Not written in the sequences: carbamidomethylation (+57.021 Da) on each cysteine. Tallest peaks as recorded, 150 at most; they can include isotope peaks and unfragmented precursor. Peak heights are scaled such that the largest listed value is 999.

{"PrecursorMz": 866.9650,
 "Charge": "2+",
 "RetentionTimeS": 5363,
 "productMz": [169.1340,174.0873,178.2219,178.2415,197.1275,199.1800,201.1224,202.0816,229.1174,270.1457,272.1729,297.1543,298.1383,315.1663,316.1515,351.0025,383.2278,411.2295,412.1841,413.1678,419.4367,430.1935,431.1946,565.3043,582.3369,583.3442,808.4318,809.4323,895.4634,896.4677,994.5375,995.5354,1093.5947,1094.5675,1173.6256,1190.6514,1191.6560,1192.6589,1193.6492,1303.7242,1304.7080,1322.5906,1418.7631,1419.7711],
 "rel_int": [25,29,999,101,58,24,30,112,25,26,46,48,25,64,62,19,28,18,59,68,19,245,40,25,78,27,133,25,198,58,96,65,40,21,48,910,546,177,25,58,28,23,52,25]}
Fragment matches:
- y2, 272.1729
- y5, 582.3369
- y7, 808.4318
- y8, 895.4634
- y9, 994.5375
- y10, 1093.5947
- y11, 1190.6514
- y12, 1303.7242
- y13, 1418.7631
- b2, 202.0816
- b3, 315.1663
- b4, 430.1935
- y5-NH3, 565.3043
- y11-NH3, 1173.6256
- b3-H2O, 297.1543
- b3-NH3, 298.1383
- b4-H2O, 412.1841
- b4-NH3, 413.1678
- a2, 174.0873
- internal PV-CO, 169.1340
- internal PV, 197.1275
- internal SL, 201.1224
- internal LD, 229.1174
- internal SLD, 316.1515
- internal PVVS, 383.2278
- b4+i, 431.1946
- y5+i, 583.3442
- y7+i, 809.4323
- y8+i, 896.4677
- y9+i, 995.5354
- y11+i, 1191.6560
- y11+2i, 1192.6589
- y13+i, 1419.7711
Top candidate: NSLDIPVVSPEPNVPR (prob. 99%)
PTMs: none
Calculated mass: 1731.9155 Da
Intensity explained: 73%
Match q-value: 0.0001
Observed mass: 1731.915 Da
Stretches of unproven order: N1-S2, P10-E11, P12-V14, P15-R16

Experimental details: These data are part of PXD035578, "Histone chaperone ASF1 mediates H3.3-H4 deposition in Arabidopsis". Species of origin: Arabidopsis thaliana. Sample conditions: strain: Col-0; method: IP-MS, 140 min gradient, Orbitrap. Proteins were digested with trypsin. The fragments were produced by HCD.